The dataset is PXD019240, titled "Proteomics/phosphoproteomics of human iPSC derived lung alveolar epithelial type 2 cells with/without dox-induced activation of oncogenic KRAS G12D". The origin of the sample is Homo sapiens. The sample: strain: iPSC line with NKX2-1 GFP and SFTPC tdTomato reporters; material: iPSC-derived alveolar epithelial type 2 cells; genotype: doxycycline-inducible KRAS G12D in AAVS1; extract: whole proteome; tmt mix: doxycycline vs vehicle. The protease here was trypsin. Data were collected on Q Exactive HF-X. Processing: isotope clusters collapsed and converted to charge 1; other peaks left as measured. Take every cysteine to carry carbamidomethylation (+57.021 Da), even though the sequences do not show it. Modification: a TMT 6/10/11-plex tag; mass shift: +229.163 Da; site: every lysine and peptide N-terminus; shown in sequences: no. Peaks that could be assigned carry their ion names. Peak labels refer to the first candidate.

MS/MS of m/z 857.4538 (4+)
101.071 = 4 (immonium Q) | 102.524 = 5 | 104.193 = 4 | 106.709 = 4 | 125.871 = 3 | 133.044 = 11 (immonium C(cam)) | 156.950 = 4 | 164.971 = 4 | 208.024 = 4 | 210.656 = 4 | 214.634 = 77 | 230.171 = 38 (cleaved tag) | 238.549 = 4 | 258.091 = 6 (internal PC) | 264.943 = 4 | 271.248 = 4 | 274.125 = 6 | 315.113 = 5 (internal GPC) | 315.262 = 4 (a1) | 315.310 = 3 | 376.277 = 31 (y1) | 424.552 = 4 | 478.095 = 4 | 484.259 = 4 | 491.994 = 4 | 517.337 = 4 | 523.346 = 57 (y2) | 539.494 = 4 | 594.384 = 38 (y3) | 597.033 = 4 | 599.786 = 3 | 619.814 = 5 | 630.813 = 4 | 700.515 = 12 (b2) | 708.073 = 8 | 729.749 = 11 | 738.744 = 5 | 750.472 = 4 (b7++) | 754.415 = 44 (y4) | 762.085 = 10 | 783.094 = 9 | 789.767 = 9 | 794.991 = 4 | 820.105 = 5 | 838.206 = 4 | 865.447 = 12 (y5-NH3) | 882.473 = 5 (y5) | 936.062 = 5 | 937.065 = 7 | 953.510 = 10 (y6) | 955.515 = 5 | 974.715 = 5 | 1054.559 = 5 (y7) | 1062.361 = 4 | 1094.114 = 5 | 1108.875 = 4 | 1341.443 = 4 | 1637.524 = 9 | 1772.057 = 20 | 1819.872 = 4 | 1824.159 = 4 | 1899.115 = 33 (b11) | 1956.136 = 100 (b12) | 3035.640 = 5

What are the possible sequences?
LKPGKQCSPSQGPCCTAQCAFK - 0.99

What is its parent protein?
Disintegrin and metalloproteinase domain-containing protein 10 (ADAM10, O14672), residues 497 to 518.